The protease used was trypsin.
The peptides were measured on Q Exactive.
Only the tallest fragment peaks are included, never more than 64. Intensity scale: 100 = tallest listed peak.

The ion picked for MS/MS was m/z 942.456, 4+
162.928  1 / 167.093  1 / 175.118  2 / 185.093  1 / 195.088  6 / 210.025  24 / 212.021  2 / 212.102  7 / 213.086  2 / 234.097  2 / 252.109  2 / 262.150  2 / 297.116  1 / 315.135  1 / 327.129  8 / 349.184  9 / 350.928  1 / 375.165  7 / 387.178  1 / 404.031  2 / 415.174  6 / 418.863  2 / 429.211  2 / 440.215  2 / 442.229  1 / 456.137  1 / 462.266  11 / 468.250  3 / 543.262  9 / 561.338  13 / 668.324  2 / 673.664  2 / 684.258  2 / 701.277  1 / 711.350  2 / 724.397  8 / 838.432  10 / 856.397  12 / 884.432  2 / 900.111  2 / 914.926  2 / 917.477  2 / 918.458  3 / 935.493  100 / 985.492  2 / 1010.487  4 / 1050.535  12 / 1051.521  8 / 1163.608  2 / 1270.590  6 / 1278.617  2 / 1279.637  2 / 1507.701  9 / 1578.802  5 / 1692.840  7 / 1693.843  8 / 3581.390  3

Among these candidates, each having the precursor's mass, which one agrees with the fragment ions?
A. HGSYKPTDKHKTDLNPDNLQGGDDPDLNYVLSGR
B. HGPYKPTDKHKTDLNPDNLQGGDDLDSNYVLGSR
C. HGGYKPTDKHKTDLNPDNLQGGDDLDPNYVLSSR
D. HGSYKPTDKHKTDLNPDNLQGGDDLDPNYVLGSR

HGGYKPTDKHKTDLNPDNLQGGDDLDPNYVLSSR, listed as C. b and y ion matches: 4 for A, 4 for B, 22 for C and 5 for D.

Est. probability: 0.99
Peak identities:
y8: 935.493
y5: 561.338
y9: 1050.535
b8: 856.397
y4: 462.266
y7: 838.432
b5: 543.262
y14: 1507.701
y3: 349.184
y6: 724.397
internal NPD: 327.129
b15+i: 1693.843
internal NP: 212.102
b15: 1692.840
internal PNY: 375.165
b4: 415.174
b2: 195.088
b14: 1578.802
y8-NH3: 918.458
y8^2: 468.250
y11: 1278.617
y1: 175.118
b19^3: 711.350
y10: 1163.608
internal PD: 213.086
b18^3: 673.664
b3-H2O: 234.097
internal DLNP: 440.215
y2: 262.150
b3: 252.109
y8-H2O: 917.477
a4: 387.178
internal KPTD: 442.229
a2: 167.093
internal PD-CO: 185.093